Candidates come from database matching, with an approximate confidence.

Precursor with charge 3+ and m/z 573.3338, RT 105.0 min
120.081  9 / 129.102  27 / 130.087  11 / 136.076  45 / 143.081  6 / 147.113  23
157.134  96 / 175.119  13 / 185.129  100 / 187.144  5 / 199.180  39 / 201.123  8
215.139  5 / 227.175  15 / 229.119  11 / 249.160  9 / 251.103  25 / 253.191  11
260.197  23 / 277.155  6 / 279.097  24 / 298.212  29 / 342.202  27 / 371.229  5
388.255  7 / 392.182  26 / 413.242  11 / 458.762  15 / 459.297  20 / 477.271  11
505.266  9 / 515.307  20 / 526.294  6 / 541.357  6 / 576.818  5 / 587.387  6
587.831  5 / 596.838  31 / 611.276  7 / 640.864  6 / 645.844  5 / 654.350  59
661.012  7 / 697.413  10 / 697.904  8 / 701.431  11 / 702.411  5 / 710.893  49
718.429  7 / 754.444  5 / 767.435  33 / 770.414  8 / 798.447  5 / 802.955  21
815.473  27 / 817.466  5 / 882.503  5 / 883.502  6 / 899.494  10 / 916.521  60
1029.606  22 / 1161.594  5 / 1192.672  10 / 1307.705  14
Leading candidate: LALLDYLTNNKAQLK (prob. 0.99)
Mods: none | Error: +1.3 ppm | Matched intensity: 87% | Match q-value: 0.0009 | From protein: Vitellogenin (NEMVEDRAFT_v1g205229, A7S177) | Organism: Nematostella vectensis | Precursor neutral mass: 1716.980 Da | Termini: one end was not made by the enzyme | Order not shown by the fragments: none
Ion assignments:
120.081  9 = unassigned / 129.102  27 = y1-H2O / 130.087  11 = y1-NH3 / 136.076  45 = immonium Y / 143.081  6 = unassigned / 147.113  23 = y1
157.134  96 = a2 / 175.119  13 = unassigned / 185.129  100 = b2 / 187.144  5 = internal LT-CO / 199.180  39 = internal LL-CO / 201.123  8 = internal LD-CO
215.139  5 = internal LT / 227.175  15 = internal LL / 229.119  11 = internal LD / 249.160  9 = internal YL-CO / 251.103  25 = internal DY-CO / 253.191  11 = unassigned
260.197  23 = y2 / 277.155  6 = internal YL / 279.097  24 = internal DY / 298.212  29 = b3 / 342.202  27 = internal LLD / 371.229  5 = y3-NH3
388.255  7 = y3 / 392.182  26 = internal LDY / 413.242  11 = internal ALLD / 458.762  15 = y8++ / 459.297  20 = y4 / 477.271  11 = unassigned
505.266  9 = internal LLDY / 515.307  20 = y9++ / 526.294  6 = unassigned / 541.357  6 = unassigned / 576.818  5 = unassigned / 587.387  6 = y5
587.831  5 = y10-H2O++ / 596.838  31 = y10++ / 611.276  7 = unassigned / 640.864  6 = unassigned / 645.844  5 = y11-NH3++ / 654.350  59 = y11++
661.012  7 = unassigned / 697.413  10 = unassigned / 697.904  8 = unassigned / 701.431  11 = y6 / 702.411  5 = unassigned / 710.893  49 = y12++
718.429  7 = unassigned / 754.444  5 = unassigned / 767.435  33 = y13++ / 770.414  8 = unassigned / 798.447  5 = y7-NH3 / 802.955  21 = y14++
815.473  27 = y7 / 817.466  5 = unassigned / 882.503  5 = unassigned / 883.502  6 = unassigned / 899.494  10 = y8-NH3 / 916.521  60 = y8
1029.606  22 = y9 / 1161.594  5 = unassigned / 1192.672  10 = y10 / 1307.705  14 = y11

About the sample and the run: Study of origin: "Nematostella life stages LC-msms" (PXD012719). Taxonomy: Nematostella vectensis. For digestion, trypsin was used. Spectra were acquired by HCD fragmentation; the instrument was Q Exactive.